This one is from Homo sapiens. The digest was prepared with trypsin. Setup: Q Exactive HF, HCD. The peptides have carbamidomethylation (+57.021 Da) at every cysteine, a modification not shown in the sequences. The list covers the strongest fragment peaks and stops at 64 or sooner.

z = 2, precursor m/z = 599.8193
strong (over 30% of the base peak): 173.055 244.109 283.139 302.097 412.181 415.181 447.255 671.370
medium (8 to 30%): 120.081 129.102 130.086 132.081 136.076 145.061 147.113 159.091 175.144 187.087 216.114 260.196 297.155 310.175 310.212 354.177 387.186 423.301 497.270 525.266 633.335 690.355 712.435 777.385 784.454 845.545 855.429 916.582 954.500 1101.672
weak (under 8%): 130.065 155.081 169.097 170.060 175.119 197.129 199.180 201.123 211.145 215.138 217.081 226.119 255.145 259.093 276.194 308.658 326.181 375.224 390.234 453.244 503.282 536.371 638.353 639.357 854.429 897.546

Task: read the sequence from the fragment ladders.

Given a precursor m/z of 599.8193 and a charge of 2+, the neutral mass equals 1197.624 Da.

Beginning at water plus a proton (19.018), read the y ions from the C-terminus:
y1 147.113: +128.095 = K
y2 260.196: +113.083 = L/I
y3 375.224: +115.028 = D
y4 503.282: +128.058 = Q
y6 671.370: +168.088 = perhaps A + P (order unknown)
y7 784.454: +113.084 = L/I
y8 897.546: +113.092 = L/I
Gap between the last y ion and the whole peptide (MH+): 301.09 = a gap, not read here

b ladder from the N-terminus, baseline proton = 1.007:
b? 173.055: +172.048 = perhaps D + G (order unknown)
b? 302.097: +129.042 = E
b? 415.181: +113.084 = L/I

The steps fix <172.048>ELL<168.088>QDLK, where a mass stands for residues that they leave open. Each L may be isoleucine.

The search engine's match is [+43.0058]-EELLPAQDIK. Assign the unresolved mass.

- [+43.0058]-E: calculated 172.048, observed 172.048
- PA: calculated 168.090, observed 168.088
Total: 1197.624 Da calculated, 1197.624 Da from the precursor.

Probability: 0.90
Fragment matches:
b2	302.097
y6	671.370
b1	173.055
internal PAQD	412.181
b3	415.181
y7	784.454
y1-H2O	129.102
a1	145.061
internal PAQDI	525.266
y1	147.113
y2	260.196
a3	387.186
internal PAQ	297.155
y1-NH3	130.086
internal PA	169.097
y3	375.224
y4	503.282
y8	897.546
internal LP	211.145